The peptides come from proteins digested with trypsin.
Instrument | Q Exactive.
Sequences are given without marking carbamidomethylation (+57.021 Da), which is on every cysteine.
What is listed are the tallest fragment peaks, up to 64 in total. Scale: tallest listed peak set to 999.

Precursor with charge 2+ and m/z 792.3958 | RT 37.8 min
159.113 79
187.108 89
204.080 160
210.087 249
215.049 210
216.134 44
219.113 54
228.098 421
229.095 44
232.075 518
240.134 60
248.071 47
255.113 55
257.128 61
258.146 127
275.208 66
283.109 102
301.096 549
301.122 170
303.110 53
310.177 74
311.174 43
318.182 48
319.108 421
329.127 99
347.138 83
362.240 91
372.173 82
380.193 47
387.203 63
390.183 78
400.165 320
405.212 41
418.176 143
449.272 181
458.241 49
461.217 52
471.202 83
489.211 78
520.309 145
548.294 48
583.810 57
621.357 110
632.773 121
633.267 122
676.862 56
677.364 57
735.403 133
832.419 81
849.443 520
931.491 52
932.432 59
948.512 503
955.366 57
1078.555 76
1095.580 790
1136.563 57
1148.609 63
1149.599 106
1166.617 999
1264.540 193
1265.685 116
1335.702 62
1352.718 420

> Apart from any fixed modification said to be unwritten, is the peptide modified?
Modifications to report: none.

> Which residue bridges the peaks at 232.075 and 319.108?
The match is serine (S): gap 87.033, residue mass 87.032.

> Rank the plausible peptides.
ACSVAFVNNTASSKK
Estimated probability: 0.99

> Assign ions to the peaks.
275.208 → y2
362.240 → y3
449.272 → y4
520.309 → y5
621.357 → y6
735.403 → y7
849.443 → y8
948.512 → y9
1095.580 → y10
548.294 → y10++
1166.617 → y11
583.810 → y11++
1265.685 → y12
1352.718 → y13
676.862 → y13++
232.075 → b2
319.108 → b3
418.176 → b4
489.211 → b5
832.419 → y8-NH3
931.491 → y9-NH3
1078.555 → y10-NH3
1148.609 → y11-H2O
1149.599 → y11-NH3
1335.702 → y13-NH3
301.096 → b3-H2O
400.165 → b4-H2O
471.202 → b5-H2O
204.080 → a2
390.183 → a4
461.217 → a5
159.113 → internal SV-CO
187.108 → internal SV
216.134 → internal SK
219.113 → internal AF
229.095 → internal NN
240.134 → internal SVA-H2O
248.071 → internal CS
258.146 → internal SVA
318.182 → internal VAF
329.127 → internal CSV-H2O
347.138 → internal CSV
405.212 → internal SVAF
677.364 → y13++ isotope